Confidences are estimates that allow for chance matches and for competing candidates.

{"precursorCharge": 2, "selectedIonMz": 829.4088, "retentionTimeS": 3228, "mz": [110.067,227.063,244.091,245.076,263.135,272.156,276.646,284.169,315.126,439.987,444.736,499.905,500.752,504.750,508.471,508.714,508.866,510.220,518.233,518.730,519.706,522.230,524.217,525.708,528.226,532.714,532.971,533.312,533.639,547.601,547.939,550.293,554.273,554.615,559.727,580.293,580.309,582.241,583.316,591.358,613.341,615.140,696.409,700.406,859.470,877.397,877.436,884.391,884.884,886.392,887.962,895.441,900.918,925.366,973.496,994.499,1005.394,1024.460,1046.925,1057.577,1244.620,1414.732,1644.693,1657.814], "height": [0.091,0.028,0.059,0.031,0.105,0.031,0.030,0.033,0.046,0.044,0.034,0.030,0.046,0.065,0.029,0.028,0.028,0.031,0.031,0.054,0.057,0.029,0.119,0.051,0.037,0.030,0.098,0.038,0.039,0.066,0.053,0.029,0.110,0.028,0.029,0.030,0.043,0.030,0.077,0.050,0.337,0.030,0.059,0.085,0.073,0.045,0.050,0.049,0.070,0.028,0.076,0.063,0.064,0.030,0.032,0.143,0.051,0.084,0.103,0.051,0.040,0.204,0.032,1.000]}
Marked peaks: b2-NH3 = 227.063; b2 = 244.091; y2 = 284.169; y5 = 583.316; y6 = 696.409; y7 = 859.470; y12 = 1414.732; p = 1657.814
Best candidate: DQGEQIQYIIDAHK
Probability correct: 90%
Modifications: none
Molecular formula: C72H112N20O25
Monoisotopic mass: 1656.8107 Da
Precursor error: -4.6 ppm
Intensity explained: 33%
Bond coverage: 5 of 13
Source protein: Enolase (eno, A0A1N5V9K4)
Protein's organism: Cuniculiplasma divulgatum
Order not fixed by the main ion series: D1-Q2, G3-Q7, I10-A12, H13-K14

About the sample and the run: Taxon: Cuniculiplasma divulgatum. Cells bead-beaten in ammonium bicarbonate with protease inhibitors; RapiGest denaturation, DTT/iodoacetamide, overnight trypsin digestion; glycophosphorylase B standard spiked; nanoACQUITY UPLC with SYNAPT G2-Si label-free quantification. Sample conditions: strain: S5 (JCM 30642T); material: cells; medium: modified DSMZ medium 88. Enzyme used for proteolysis: trypsin.